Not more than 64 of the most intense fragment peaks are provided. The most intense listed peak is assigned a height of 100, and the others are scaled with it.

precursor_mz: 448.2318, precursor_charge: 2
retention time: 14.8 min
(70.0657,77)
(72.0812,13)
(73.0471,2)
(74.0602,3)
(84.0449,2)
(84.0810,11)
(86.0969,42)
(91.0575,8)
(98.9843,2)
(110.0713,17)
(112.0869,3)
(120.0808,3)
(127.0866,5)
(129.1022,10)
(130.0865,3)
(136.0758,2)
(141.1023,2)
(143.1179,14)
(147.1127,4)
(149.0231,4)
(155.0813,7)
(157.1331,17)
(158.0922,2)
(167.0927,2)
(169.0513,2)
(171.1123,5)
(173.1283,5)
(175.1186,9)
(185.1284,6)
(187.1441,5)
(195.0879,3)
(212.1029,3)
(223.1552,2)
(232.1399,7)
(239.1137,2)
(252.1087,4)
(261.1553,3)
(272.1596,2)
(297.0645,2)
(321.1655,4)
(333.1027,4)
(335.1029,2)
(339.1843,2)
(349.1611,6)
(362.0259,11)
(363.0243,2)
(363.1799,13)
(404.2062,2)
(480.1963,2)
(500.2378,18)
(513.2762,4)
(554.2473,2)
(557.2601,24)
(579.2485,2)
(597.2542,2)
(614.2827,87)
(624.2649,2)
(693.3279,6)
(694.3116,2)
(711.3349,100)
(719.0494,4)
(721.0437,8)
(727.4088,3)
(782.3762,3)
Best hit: LAPGGHMGR - 99%
PTMs: none | Theoretical neutral mass: 894.4494 Da | Error: -0.4 ppm | Matched intensity: 73% | Backbone bonds with an ion: 8 of 8 | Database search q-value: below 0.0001 | Order taken from the database: none
Annotated peaks: 70.07 = immonium P; 86.10 = immonium L/I; 110.07 = immonium H; 112.09 = immonium R-NH3; 127.09 = internal-PG-CO; 155.08 = internal-PG; 157.13 = a_2; 158.09 = y_1-NH3; 167.09 = internal-GH-CO; 175.12 = y_1; 185.13 = b_2; 195.09 = internal-GH; 212.10 = internal-PGG; 232.14 = y_2; 252.11 = internal-GGH; 349.16 = internal-PGGH; 363.18 = y_3; 500.24 = y_4; 557.26 = y_5; 597.25 = y_6-NH3; 614.28 = y_6; 694.31 = y_7-NH3; 711.33 = y_7; 782.38 = y_8

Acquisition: Taxonomy: Schistosoma mansoni. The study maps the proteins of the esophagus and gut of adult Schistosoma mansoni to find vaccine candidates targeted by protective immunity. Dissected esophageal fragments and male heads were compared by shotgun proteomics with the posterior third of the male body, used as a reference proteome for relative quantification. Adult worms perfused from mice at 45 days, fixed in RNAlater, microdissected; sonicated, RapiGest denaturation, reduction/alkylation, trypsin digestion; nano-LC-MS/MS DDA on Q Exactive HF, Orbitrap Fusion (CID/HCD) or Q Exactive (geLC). Sample details: material: male head; time: adult, 45 days after mouse infection; sex: male. Protease for the digest: trypsin.